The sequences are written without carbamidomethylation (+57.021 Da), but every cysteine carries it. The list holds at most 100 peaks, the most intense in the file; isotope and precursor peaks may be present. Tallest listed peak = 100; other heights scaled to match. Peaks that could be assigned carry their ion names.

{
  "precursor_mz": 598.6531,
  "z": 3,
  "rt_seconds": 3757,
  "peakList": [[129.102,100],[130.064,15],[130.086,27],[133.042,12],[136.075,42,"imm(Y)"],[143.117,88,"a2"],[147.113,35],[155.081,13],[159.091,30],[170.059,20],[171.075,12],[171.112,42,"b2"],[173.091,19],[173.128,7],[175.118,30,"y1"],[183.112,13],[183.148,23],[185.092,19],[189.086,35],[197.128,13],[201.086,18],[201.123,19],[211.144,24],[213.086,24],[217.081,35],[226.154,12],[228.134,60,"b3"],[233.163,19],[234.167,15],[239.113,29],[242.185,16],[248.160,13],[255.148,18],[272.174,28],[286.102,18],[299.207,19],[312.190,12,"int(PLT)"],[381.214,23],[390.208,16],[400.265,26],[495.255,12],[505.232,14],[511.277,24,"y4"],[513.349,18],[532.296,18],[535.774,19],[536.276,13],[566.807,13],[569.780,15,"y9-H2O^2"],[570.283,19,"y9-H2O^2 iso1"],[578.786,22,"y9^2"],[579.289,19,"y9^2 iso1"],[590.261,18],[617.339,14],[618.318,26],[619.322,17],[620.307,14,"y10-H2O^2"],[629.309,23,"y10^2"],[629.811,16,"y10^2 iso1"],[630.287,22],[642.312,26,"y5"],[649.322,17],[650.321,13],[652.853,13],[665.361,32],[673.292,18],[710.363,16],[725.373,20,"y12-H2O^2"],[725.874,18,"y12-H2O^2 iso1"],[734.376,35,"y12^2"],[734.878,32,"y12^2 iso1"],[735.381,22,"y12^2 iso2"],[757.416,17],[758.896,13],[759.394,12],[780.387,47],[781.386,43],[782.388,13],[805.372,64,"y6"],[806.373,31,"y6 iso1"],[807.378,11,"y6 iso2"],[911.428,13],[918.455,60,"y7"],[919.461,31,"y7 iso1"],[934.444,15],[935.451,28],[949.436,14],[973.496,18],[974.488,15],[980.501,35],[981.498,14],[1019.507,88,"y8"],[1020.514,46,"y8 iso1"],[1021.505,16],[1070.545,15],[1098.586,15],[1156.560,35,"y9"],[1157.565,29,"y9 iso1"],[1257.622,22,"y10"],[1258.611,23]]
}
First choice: GIGVPLTHTIYMHQAR (99%)
Calculated monoisotopic mass: 1792.9407 Da; Share of listed intensity explained: 41%; Cleavages seen: 11 of 15; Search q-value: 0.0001; Protein: B3GALTL (MEDL_43662, A0A8S3TAM0); Residues: 416-431; Taxon: Mytilus edulis; Observed mass: 1792.937 Da

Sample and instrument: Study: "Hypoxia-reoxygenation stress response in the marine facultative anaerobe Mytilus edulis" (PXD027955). Sample source (organism): Mytilus edulis. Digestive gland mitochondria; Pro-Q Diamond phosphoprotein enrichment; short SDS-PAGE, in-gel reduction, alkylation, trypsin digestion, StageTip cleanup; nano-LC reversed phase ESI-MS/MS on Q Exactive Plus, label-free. Sample conditions: material: digestive gland mitochondria; extract: phosphoprotein enrichment; treatment: hypoxia-reoxygenation (10 min anoxia, 15 min reoxygenation). Proteins were digested with trypsin.